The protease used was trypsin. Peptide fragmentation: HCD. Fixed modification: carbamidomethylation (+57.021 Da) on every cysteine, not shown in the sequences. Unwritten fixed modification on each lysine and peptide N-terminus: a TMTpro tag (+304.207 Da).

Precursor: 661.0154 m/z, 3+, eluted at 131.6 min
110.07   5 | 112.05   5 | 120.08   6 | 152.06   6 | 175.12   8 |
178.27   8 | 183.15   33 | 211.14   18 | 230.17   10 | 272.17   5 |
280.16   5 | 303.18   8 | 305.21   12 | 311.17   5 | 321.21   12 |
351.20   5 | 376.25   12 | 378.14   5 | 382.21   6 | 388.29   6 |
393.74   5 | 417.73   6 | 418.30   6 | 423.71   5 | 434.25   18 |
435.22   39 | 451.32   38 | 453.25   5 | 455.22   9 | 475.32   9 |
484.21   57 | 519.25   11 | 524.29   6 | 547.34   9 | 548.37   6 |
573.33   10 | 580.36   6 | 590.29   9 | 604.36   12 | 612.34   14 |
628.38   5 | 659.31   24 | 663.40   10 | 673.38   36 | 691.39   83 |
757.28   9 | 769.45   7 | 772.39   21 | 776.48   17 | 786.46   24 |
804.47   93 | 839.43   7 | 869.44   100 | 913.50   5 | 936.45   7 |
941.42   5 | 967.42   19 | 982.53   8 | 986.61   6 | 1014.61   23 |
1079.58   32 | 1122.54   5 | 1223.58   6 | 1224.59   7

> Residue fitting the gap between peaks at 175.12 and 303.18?
Observed 128.06, residue mass 128.06, matched to glutamine (Q).

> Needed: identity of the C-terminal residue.
Residue: arginine (R).

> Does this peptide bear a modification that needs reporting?
Yes, report phosphorylation on S10.

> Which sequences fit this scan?
ELGSLPLPLS(+79.97)ASEQR
How sure: 98%

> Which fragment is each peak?
- y1, 175.12
- internal-LP-CO, 183.15
- internal-LP, 211.14
- y2, 303.18
- whole tag, 305.21
- internal-PLS(+79.97), 378.14
- b1, 434.25
- y8-H3PO4++, 435.22
- y8++, 484.21
- y4, 519.25
- b2, 547.34
- y5, 590.29
- b3, 604.36
- y6-H3PO4, 659.31
- a4, 663.40
- b4-H2O, 673.38
- b4, 691.39
- y6, 757.28
- y7-H3PO4, 772.39
- a5, 776.48
- b5-H2O, 786.46
- b5, 804.47
- y8-H3PO4, 869.44
- y8, 967.42
- y9-H3PO4, 982.53
- a7, 986.61
- b7, 1014.61
- y10-H3PO4, 1079.58

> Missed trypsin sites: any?
No.

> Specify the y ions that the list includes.
y1, y2, y4, y5, y6 and y8.